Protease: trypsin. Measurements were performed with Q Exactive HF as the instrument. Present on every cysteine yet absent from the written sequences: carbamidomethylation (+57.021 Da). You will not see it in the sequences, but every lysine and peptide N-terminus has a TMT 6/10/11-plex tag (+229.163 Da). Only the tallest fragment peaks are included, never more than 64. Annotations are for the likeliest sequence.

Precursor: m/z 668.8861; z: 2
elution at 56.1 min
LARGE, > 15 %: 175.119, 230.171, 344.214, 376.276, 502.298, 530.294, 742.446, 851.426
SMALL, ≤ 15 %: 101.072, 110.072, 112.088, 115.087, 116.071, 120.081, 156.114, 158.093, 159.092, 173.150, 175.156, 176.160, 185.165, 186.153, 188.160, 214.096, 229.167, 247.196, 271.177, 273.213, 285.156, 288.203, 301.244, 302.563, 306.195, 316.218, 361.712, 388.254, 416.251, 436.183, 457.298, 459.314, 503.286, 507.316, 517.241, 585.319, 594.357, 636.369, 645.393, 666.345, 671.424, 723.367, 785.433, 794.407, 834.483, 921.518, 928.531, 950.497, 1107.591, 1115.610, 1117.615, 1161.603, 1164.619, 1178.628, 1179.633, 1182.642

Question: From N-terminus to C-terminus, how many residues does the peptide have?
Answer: The peptide has 10 residues.

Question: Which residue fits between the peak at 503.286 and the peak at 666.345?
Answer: The gap comes to 163.059. The residue that fits is tyrosine (Y), residue mass 163.063.

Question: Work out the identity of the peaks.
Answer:
175.12  y1 +R
288.20  y2 +L
671.42  y7
834.48  y8 +Y
921.52  y9 +S
416.25  b1 +W
503.29  b2 +S
666.35  b3 +Y
723.37  b4 +G
794.41  b5 +A
851.43  b6 +G
950.50  b7 +V
158.09  y1-NH3
271.18  y2-NH3
388.25  a1
285.16  int(GAGV)
112.09  immonium R-NH3
159.09  immonium W
230.17  intact tag

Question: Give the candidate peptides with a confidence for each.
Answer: WSYGAGVVLR - 99%